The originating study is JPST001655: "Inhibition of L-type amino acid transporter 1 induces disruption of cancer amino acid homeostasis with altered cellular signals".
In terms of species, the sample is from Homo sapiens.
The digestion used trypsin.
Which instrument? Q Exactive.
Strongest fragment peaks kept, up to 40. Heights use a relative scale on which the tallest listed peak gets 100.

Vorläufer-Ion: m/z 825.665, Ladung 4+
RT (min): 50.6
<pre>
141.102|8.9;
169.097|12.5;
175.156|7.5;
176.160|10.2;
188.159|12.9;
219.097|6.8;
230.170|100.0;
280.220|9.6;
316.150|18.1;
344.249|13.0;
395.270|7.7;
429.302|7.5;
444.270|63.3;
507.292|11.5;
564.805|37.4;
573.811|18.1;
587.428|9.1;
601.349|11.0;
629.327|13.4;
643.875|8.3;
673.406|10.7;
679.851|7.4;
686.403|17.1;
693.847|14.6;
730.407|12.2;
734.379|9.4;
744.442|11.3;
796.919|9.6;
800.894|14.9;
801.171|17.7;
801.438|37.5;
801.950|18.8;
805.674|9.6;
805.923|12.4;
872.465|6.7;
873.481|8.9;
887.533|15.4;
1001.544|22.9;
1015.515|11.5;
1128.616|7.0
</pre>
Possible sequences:
- [TMT6plex]-K[TMT6plex]GAGDGS[Phospho]DEEVDGK[TMT6plex]ADGAEAK[TMT6plex]PAE [firm]
Modifications: a TMT 6/10/11-plex tag on the N-terminus, a TMT 6/10/11-plex tag on K1, phosphorylation on S7, a TMT 6/10/11-plex tag on K14 and a TMT 6/10/11-plex tag on K21; Molecular formula: C124[13C]16H228N31[15N]4O53P; Matched intensity: 63%; Cleavages seen: 8 of 23; Precursor neutral mass: 3298.631 Da; Order taken from the database: G2-D5, G6-D16, G17-A18, A23-E24
Explained peaks: 141.10 internal PA-CO | 169.10 internal PA | 219.10 y2 | 230.17 tag ion | 316.15 y3 | 429.30 internal K[TMT6plex]A | 444.27 b5++ | 507.29 b7-H3PO4++ | 564.81 b8-H3PO4++ | 587.43 b1 | 601.35 internal DGK[TMT6plex]A | 629.33 b9-H3PO4++ | 673.41 y4 | 693.85 b10-H3PO4++ | 744.44 y5 | 800.89 b12-H3PO4++ | 801.17 precursor-H3PO4++++ | 873.48 y6 | 887.53 b5 | 1001.54 y8